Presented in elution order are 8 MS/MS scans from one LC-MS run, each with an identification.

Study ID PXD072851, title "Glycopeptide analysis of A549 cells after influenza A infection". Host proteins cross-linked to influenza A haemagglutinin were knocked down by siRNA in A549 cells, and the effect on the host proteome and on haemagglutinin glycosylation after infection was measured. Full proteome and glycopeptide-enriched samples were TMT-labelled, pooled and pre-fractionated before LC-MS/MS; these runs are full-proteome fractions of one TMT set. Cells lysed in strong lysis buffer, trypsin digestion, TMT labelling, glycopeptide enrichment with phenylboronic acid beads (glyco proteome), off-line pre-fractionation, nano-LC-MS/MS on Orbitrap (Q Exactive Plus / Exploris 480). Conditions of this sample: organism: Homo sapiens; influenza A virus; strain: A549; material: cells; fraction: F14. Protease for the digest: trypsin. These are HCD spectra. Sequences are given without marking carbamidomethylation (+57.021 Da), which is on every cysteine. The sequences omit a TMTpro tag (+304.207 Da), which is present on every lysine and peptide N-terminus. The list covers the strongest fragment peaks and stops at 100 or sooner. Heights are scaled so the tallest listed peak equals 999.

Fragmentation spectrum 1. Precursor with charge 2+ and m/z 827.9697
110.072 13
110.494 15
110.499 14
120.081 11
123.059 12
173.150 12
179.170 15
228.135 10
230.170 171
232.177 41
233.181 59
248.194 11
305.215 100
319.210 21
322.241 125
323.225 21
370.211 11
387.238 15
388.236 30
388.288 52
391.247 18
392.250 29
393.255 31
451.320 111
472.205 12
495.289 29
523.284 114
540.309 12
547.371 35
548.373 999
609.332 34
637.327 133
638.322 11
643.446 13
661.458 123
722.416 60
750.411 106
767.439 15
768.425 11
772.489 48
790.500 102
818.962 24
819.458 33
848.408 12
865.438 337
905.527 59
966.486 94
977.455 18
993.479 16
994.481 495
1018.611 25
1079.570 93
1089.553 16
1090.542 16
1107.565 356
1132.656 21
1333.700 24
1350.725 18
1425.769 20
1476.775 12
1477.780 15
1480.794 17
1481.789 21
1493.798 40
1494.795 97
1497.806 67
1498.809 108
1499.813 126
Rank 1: W[+31.9898]NLDELPK
Confidence in the match: 0.90
Mods: dioxidation on W1
Calculated mass: 1653.9223 Da
Protein's organism: Homo sapiens
Residues whose order the peaks leave open: none
Marked peaks: y1+ 451.320, y2+ 548.373, y3+ 661.458, y4+ 790.500, y5+ 905.527, y6+ 1018.611, y7+ 1132.656, b1+ 523.284, b2+ 637.327, b3+ 750.411, b4+ 865.438, b5+ 994.481, b6+ 1107.565, y3-H2O+ 643.446, y4-H2O+ 772.489, y4-NH3++ 387.238, b4-NH3+ 848.408, b5-NH3+ 977.455, b6-H2O+ 1089.553, b6-NH3+ 1090.542, a1+ 495.289, a2+ 609.332, a3+ 722.416, a5+ 966.486, a6+ 1079.570, prec-H2O++ 818.962, prec-NH3++ 819.458, int. NL 228.135, int. NLDE 472.205, tag ion 305.215

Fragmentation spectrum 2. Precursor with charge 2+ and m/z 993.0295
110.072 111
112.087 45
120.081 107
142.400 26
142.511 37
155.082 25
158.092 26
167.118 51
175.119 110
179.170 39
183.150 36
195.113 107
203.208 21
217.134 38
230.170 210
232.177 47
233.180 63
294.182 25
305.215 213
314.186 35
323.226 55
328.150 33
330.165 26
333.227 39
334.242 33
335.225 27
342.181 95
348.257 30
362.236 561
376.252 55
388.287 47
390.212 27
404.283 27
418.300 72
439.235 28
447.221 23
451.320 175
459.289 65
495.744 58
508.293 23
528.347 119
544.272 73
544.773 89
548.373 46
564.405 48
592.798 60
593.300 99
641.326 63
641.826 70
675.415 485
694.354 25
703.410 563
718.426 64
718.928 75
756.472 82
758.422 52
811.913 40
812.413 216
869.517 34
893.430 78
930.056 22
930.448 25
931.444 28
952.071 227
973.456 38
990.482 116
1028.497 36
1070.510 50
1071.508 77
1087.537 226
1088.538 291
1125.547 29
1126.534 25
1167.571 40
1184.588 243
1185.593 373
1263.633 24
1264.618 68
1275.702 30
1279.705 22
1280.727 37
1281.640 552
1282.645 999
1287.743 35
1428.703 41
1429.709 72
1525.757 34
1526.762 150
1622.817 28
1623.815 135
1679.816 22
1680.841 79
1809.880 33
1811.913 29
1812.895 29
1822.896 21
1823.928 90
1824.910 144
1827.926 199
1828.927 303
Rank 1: GPPFPPPPPGAMFGASR as its M+1 isotope
Confidence in the match: 0.99
Mods: only the fixed ones
Calculated mass: 1983.0361 Da
Protein's organism: Homo sapiens
Residues whose order the peaks leave open: P9-F13, G14-S16
Marked peaks: y1+ 175.119, y4+ 390.212, y9+ 893.430, y9++ 447.221, y10+ 990.482, y10++ 495.744, y11+ 1087.537, y11++ 544.272, y12+ 1184.588, y12++ 592.798, y13+ 1281.640, y13++ 641.326, y14+ 1428.703, y15+ 1525.757, y16+ 1622.817, y16++ 811.913, b1+ 362.236, b2+ 459.289, b4+ 703.410, y1-NH3+ 158.092, y10-NH3+ 973.456, y11-NH3+ 1070.510, y12-NH3+ 1167.571, y13-H2O+ 1263.633, y13-NH3+ 1264.618, a1+ 334.242, a3+ 528.347, a4+ 675.415, int. PPF 342.181, int. PPFP 439.235, immonium R-NH3 112.087, immonium F 120.081, tag ion 305.215, y11++ M+1 544.773, y12++ M+1 593.300, y13++ M+1 641.826, y16++ M+1 812.413, y11-NH3+ M+1 1071.508, y11+ M+1 1088.538, y12+ M+1 1185.593, y13+ M+1 1282.645, y14+ M+1 1429.709, y15+ M+1 1526.762, y16+ M+1 1623.815

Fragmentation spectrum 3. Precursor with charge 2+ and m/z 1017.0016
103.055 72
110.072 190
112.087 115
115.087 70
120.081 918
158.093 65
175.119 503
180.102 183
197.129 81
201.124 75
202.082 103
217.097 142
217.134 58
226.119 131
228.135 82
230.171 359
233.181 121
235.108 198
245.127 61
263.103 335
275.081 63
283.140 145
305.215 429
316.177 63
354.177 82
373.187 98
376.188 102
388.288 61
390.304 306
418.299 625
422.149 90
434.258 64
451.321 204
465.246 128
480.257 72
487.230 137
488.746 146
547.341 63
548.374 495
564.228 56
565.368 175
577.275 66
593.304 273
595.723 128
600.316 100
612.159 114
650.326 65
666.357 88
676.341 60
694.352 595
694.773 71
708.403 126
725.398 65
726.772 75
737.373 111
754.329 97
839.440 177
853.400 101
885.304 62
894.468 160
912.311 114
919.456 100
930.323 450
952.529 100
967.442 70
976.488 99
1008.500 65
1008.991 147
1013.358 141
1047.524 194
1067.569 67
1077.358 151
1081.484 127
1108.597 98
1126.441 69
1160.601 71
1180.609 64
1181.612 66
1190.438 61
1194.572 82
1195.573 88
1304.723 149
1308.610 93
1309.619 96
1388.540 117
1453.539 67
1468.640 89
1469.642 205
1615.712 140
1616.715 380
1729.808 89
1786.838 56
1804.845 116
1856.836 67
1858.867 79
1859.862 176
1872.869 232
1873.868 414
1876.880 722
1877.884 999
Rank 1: LFCNINNVCNFASR
Confidence in the match: 0.99
Mods: only the fixed ones
Calculated mass: 2031.9943 Da
Protein's organism: Homo sapiens
Residues whose order the peaks leave open: C9-N10, F11-S13
Marked peaks: y1+ 175.119, y4+ 480.257, y6+ 754.329, y7+ 853.400, y8+ 967.442, y9+ 1081.484, y10+ 1194.572, y11+ 1308.610, y12+ 1468.640, y13+ 1615.712, b1+ 418.299, b2+ 565.368, b3+ 725.398, b4+ 839.440, b5+ 952.529, b7+ 1180.609, y1-NH3+ 158.093, y2-NH3+ 245.127, y5-NH3+ 577.275, a1+ 390.304, prec-NH3++ 1008.500, int. FCN 422.149, immonium R-NH3 112.087, immonium F 120.081, tag ion 305.215, b7+ M+1 1181.612, y10+ M+1 1195.573, y11+ M+1 1309.619

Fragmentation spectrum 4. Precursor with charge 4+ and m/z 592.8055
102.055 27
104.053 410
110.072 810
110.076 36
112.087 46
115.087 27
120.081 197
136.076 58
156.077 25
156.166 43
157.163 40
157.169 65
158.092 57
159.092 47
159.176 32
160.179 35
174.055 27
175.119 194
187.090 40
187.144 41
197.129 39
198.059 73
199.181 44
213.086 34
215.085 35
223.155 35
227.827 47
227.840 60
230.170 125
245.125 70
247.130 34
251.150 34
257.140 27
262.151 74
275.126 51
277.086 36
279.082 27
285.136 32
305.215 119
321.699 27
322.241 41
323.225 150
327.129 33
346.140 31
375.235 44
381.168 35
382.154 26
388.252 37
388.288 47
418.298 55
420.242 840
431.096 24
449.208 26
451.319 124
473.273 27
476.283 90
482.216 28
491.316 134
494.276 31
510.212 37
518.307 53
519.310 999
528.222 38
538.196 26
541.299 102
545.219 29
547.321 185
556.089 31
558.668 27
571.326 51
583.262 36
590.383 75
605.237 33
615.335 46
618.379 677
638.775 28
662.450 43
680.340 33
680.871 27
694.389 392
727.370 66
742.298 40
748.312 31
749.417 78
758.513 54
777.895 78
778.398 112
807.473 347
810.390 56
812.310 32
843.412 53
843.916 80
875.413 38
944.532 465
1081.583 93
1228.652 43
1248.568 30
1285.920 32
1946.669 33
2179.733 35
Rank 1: DVVMM[+15.9949]ENFHHIFATLSR as its M+1 isotope
Confidence in the match: 0.95
Mods: oxidation on M5
Calculated mass: 2366.1836 Da
Protein's organism: Homo sapiens
Residues whose order the peaks leave open: M5-N7
Marked peaks: y1+ 175.119, y2+ 262.151, y3+ 375.235, y4+ 476.283, y5+ 547.321, y6+ 694.389, y7+ 807.473, y8+ 944.532, y9+ 1081.583, y9++ 541.299, y10+ 1228.652, y14++ 875.413, b1+ 420.242, b2+ 519.310, b3+ 618.379, b4+ 749.417, y1-NH3+ 158.092, y2-NH3+ 245.125, y12-H2O++ 727.370, y14-CH4SO++ 843.412, a2+ 491.316, a3+ 590.383, int. HI-CO 223.155, int. HH-CO 247.130, int. HI 251.150, int. FH-CO 257.140, int. HH 275.126, int. M[+15.9949]E 277.086, int. MM[+15.9949] 279.082, int. FH 285.136, int. ENFH 528.222, int. M[+15.9949]ENF 538.196, immonium E 102.055, immonium M 104.053, immonium H 110.072, immonium R-NH3 112.087, immonium F 120.081, tag ion 305.215, y14-CH4SO++ M+1 843.916

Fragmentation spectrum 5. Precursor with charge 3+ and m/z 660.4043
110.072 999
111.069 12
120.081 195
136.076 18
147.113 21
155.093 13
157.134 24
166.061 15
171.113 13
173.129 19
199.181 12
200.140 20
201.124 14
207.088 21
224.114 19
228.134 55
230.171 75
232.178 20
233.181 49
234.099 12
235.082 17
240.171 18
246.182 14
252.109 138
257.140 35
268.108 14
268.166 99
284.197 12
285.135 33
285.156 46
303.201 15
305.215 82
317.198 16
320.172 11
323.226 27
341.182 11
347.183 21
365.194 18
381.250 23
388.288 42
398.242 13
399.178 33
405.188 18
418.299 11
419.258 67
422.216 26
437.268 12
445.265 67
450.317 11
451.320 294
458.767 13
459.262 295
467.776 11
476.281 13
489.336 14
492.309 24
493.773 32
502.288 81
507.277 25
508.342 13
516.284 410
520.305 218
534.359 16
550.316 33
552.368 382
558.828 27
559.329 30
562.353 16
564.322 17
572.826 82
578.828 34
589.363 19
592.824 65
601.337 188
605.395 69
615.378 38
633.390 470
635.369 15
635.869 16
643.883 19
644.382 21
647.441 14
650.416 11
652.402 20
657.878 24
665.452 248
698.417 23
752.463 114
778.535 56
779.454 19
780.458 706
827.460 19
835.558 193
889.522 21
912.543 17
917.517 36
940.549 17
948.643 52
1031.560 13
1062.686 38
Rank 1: NTLFHNLGLLTK
Confidence in the match: 0.99
Mods: only the fixed ones
Calculated mass: 1978.1861 Da
Protein's organism: Homo sapiens
Residues whose order the peaks leave open: none
Marked peaks: y1+ 451.320, y2+ 552.368, y3+ 665.452, y4+ 778.535, y5+ 835.558, y6+ 948.643, y7+ 1062.686, b1+ 419.258, b2+ 520.305, b3+ 633.390, b4+ 780.458, b5+ 917.517, b5++ 459.262, b6+ 1031.560, b6++ 516.284, b7++ 572.826, b8++ 601.337, b9++ 657.878, y2-H2O+ 534.359, y3-H2O+ 647.441, b3-H2O+ 615.378, b6-H2O++ 507.277, b8-NH3++ 592.824, a2+ 492.309, a3+ 605.395, a4+ 752.463, a5+ 889.522, int. LG 171.113, int. NL-CO 200.140, int. HN-CO 224.114, int. NL 228.134, int. HN 252.109, int. FH-CO 257.140, int. LGL 284.197, int. FH 285.135, int. NLG 285.156, int. HNL 365.194, int. NLGL 398.242, int. FHN 399.178, int. HNLG 422.216, immonium H 110.072, immonium F 120.081, tag ion 305.215

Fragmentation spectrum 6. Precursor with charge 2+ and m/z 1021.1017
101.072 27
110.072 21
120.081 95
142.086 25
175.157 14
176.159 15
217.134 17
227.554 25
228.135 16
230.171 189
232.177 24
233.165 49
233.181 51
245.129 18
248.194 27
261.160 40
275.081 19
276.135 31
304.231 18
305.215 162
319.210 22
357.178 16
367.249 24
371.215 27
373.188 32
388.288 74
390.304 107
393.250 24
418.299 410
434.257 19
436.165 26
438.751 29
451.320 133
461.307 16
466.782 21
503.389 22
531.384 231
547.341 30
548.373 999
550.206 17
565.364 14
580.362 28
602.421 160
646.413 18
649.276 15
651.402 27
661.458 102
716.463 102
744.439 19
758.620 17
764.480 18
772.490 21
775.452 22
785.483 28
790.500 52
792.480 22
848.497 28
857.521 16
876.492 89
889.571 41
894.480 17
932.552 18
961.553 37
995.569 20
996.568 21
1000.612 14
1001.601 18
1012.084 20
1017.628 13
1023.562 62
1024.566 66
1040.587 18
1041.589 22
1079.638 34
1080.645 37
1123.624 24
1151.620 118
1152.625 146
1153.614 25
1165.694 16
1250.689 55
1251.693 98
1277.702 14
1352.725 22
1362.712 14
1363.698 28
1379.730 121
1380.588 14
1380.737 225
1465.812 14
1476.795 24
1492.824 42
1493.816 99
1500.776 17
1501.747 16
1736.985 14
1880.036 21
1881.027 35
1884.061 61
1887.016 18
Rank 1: LLANCFQVEIPK as its M+1 isotope
Confidence in the match: 0.99
Mods: only the fixed ones
Calculated mass: 2039.1735 Da
Protein's organism: Homo sapiens
Residues whose order the peaks leave open: none
Marked peaks: y1+ 451.320, y2+ 548.373, y3+ 661.458, y4+ 790.500, y5+ 889.571, y6+ 1017.628, b1+ 418.299, b2+ 531.384, b3+ 602.421, b4+ 716.463, b5+ 876.492, b6+ 1023.562, b7+ 1151.620, b8+ 1250.689, b9+ 1379.730, b10+ 1492.824, y4-H2O+ 772.490, b9-NH3+ 1362.712, a1+ 390.304, a2+ 503.389, a5+ 848.497, a6+ 995.569, a7+ 1123.624, prec-NH3++ 1012.084, int. QV 228.135, int. NC 275.081, int. FQ 276.135, int. QVE 357.178, int. CFQ 436.165, int. NCFQ 550.206, immonium Q 101.072, immonium F 120.081, tag ion 305.215, a6+ M+1 996.568, b6+ M+1 1024.566, b7+ M+1 1152.625, b8+ M+1 1251.693, b9+ M+1 1380.737, b10+ M+1 1493.816

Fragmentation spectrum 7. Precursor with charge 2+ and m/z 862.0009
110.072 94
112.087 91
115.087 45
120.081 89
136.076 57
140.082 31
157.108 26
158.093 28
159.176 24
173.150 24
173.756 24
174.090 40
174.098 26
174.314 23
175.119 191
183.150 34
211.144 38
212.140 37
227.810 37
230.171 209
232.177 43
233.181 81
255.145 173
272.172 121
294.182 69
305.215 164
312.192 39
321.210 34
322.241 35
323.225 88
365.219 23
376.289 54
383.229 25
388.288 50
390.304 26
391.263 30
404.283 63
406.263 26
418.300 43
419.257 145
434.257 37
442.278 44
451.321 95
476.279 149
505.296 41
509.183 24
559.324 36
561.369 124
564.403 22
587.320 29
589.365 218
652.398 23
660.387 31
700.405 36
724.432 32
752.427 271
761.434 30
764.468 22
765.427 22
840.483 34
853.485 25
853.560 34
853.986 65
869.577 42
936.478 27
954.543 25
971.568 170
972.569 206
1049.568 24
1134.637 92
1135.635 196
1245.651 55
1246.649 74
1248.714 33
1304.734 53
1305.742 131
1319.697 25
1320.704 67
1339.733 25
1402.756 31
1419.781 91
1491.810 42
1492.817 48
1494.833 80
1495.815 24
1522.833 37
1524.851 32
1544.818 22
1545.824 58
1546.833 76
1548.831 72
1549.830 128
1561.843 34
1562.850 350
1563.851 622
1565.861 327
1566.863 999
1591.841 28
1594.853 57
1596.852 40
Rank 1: NGIYPLTAFGLPR
Confidence in the match: 0.99
Mods: only the fixed ones
Calculated mass: 1721.9789 Da
Protein's organism: Homo sapiens
Residues whose order the peaks leave open: P5-L6, A8-F9, G10-L11
Marked peaks: y1+ 175.119, y2+ 272.172, y4+ 442.278, y6+ 660.387, y7+ 761.434, y9+ 971.568, y12+ 1304.734, b1+ 419.257, b2+ 476.279, b3+ 589.365, b4+ 752.427, y1-H2O+ 157.108, y1-NH3+ 158.093, y2-NH3+ 255.145, y9-NH3+ 954.543, a1+ 391.263, a3+ 561.369, a4+ 724.432, prec-NH3++ 853.485, int. PLT-H2O 294.182, int. PLT 312.192, int. PLTA 383.229, int. PLTAFG 587.320, immonium R-NH3 112.087, immonium F 120.081, immonium Y 136.076, tag ion 305.215, y9+ M+1 972.569

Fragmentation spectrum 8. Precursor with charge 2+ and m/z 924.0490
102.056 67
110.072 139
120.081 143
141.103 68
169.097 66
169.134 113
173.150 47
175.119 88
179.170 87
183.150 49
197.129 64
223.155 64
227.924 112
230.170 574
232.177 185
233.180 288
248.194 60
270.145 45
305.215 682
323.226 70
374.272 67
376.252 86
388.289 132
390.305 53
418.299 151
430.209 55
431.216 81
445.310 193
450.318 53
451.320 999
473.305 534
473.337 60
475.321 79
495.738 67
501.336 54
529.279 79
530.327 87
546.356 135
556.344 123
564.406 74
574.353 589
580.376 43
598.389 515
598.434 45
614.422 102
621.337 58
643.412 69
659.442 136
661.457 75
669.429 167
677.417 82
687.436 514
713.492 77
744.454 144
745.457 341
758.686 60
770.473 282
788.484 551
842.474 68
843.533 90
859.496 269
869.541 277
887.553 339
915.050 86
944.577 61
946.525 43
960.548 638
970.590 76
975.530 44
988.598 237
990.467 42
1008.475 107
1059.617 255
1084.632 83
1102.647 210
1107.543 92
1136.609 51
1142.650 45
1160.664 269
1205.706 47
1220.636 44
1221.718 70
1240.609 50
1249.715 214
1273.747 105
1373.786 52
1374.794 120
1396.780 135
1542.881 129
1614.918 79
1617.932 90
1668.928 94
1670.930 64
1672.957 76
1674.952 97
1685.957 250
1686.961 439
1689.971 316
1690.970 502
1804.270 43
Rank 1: PATLTVTNFFK
Confidence in the match: 0.99
Mods: only the fixed ones
Calculated mass: 1846.0850 Da
Residues whose order the peaks leave open: P1-A2
Marked peaks: y1+ 451.320, y2+ 598.389, y3+ 745.457, y4+ 859.496, y5+ 960.548, y6+ 1059.617, y7+ 1160.664, y8+ 1273.747, y9+ 1374.794, b2+ 473.305, b3+ 574.353, b4+ 687.436, b5+ 788.484, b6+ 887.553, b7+ 988.598, b8+ 1102.647, b9+ 1249.715, b10+ 1396.780, y2-H2O+ 580.376, y4-NH3+ 842.474, y7-H2O+ 1142.650, b3-H2O+ 556.344, b4-H2O+ 669.429, b5-H2O+ 770.473, b6-H2O+ 869.541, b7-H2O+ 970.590, b8-H2O+ 1084.632, a1+ 374.272, a2+ 445.310, a3+ 546.356, a4+ 659.442, a9+ 1221.718, prec-H2O++ 915.050, immonium F 120.081, tag ion 305.215